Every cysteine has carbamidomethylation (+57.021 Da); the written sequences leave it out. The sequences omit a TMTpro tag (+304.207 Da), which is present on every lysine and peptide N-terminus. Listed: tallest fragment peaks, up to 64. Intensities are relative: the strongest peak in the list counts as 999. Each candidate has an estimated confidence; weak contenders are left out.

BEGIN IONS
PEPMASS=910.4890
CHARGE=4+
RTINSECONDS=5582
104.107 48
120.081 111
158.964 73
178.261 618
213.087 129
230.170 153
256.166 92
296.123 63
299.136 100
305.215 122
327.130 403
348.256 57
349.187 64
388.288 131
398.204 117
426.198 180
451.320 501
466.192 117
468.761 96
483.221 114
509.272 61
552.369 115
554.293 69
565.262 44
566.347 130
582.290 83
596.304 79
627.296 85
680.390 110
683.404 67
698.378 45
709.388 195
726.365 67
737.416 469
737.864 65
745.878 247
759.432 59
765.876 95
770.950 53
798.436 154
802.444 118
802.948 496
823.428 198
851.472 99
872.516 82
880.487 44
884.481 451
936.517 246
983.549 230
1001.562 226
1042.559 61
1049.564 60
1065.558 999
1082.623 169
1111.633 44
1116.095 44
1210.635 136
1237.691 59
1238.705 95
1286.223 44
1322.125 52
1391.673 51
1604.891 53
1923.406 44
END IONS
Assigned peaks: y1 at 451.320, b8²⁺ at 802.948, y4 at 798.436, y8 at 1210.635, tag ion at 305.215, y2 at 552.369, immonium F at 120.081, b9²⁺ at 851.472, y3 at 683.404, b13²⁺ at 1042.559, b8 at 1604.891, b14²⁺ at 1116.095, b5 at 880.487
First choice: DIM[Oxidation]SIYKEPPPGMFVVPDTVDMTK
Estimated confidence: probable
Chemical formula: C146[13C]21H267N29[15N]6O47S3; Cleavages seen: 10 of 23; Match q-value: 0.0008; Neutral mass: 3637.927 Da
Probable co-eluting peptide: GM[Oxidation]SLNLEPDNVGVVVFGNDK, 3+, precursor 910.15. Ions: b2 at 509.272, y2 at 566.347, b3 at 596.304, y3 at 680.390, b4 at 709.388, y4 at 737.416, b5 at 823.428, y5 at 884.481, b6 at 936.517, y6 at 983.549, b7 at 1065.558, y7 at 1082.623, y9 at 1238.705

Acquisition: Species sampled: Mus musculus. Sample conditions: material: heart. Peptides were generated by digestion with trypsin. MS instrument: Orbitrap Fusion Lumos | fragmentation: HCD.